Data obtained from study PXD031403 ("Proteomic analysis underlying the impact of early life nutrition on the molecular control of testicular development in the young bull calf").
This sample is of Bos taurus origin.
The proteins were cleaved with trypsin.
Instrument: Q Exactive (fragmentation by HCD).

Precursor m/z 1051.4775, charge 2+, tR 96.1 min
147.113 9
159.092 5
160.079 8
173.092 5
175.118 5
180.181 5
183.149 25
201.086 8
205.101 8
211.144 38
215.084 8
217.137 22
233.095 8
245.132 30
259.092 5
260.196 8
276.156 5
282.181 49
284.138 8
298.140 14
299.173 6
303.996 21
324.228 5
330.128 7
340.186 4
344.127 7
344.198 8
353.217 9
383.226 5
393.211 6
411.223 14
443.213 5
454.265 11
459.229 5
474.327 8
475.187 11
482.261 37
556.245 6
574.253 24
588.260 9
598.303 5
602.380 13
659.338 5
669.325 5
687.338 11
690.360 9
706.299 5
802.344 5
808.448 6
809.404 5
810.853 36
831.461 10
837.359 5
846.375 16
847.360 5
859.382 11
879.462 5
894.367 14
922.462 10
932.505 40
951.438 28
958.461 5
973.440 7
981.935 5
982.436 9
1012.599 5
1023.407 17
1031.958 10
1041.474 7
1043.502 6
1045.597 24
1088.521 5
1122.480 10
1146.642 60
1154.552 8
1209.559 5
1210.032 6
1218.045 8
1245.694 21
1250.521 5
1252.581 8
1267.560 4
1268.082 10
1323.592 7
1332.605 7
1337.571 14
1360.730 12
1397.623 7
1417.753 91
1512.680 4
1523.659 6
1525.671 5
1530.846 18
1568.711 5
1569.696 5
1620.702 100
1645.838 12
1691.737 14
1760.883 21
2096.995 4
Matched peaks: 1620.702: y13 | 282.181: int. PLA | 482.261: b5 | 810.853: y13^2+ | 951.438: y16^2+ | 1023.407: y8 | 846.375: y14^2+ | 894.367: y7 | 1337.571: y11 | 411.223: b4 | 298.140: b3 | 1691.737: y14 | 454.265: a5 | 1122.480: y9 | 147.113: y1 | 201.086: b2 | 393.211: b4-18 | 1523.659: y12 | 159.092: imm. W | 706.299: y5 | 173.092: a2 | 1250.521: y10 | 383.226: a4 | 276.156: y2 | 802.344: y13-17^2+ | 340.186: int. EPL
Match: AEPLAPWSQVEGMEDWEK, 0.99
Elemental formula: C94H136N22O31S
Theoretical neutral mass: 2100.9463 Da
Matched intensity: 34%
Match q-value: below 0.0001
Source protein: Zinc-alpha-2-glycoprotein (AZGP1, Q3ZCH5)
Position in protein: 65-82
Neutral mass: 2100.940 Da
Stretches of unproven order: A1-E2, G12-M13, E14-W16